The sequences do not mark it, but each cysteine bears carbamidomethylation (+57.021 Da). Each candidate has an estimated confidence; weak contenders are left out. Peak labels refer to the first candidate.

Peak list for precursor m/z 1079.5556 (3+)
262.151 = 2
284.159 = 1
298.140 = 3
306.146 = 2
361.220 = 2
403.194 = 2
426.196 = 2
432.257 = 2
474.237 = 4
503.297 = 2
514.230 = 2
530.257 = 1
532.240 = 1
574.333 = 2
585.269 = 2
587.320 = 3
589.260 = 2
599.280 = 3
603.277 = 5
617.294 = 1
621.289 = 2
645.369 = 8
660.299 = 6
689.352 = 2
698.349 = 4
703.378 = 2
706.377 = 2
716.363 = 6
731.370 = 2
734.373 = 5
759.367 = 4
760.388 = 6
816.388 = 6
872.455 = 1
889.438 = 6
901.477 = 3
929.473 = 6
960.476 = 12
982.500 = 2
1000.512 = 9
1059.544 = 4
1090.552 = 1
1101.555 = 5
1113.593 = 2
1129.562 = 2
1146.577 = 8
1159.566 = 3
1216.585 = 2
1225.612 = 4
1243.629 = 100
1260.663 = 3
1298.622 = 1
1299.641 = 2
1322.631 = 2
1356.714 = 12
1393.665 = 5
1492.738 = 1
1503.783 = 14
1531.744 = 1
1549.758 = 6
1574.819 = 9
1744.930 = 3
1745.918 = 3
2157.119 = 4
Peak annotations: {"262.151": "y2+", "284.159": "int. PSV", "298.140": "b3-H2O+", "306.146": "int. SFA", "361.220": "y3+", "426.196": "int. PEAGA", "432.257": "y4+", "503.297": "y5+", "532.240": "b5-H2O+", "574.333": "y6+", "589.260": "int. PEAGAY", "603.277": "b6-H2O+", "621.289": "b6+", "645.369": "y7+", "706.377": "a7+", "716.363": "b7-H2O+", "734.373": "b7+", "760.388": "y8+", "889.438": "y9+", "960.476": "b9+", "1059.544": "y11+", "1146.577": "y12+", "1159.566": "b12+", "1225.612": "y13-H2O+", "1243.629": "y13+", "1322.631": "b13+", "1356.714": "y14+", "1393.665": "b14+", "1492.738": "b15+", "1503.783": "y15+", "1531.744": "b16-H2O+", "1549.758": "b16+", "1574.819": "y16+", "1744.930": "y18+", "1745.918": "y18+ 13C"}
Proposed peptide: ESVSFALPEAGAYAVGIAFLPSVAEDAAAAVSR
Conf.: very strong
Modifications: none | Explained intensity: 75% | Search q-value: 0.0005 | Species: Streptomyces rimosus | Observed mass: 3235.645 Da | Residues whose order the peaks leave open: E1-A6, P8-E9, A10-A12, V23-A24, S32-R33

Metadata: Sample from Streptomyces rimosus subsp. rimosus. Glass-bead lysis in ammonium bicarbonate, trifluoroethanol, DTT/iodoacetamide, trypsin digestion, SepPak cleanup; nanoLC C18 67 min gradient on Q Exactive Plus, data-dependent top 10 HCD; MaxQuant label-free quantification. Experimental condition: material: cells. Enzyme used for proteolysis: trypsin. The software merged each recognised isotope cluster into one peak at charge 1.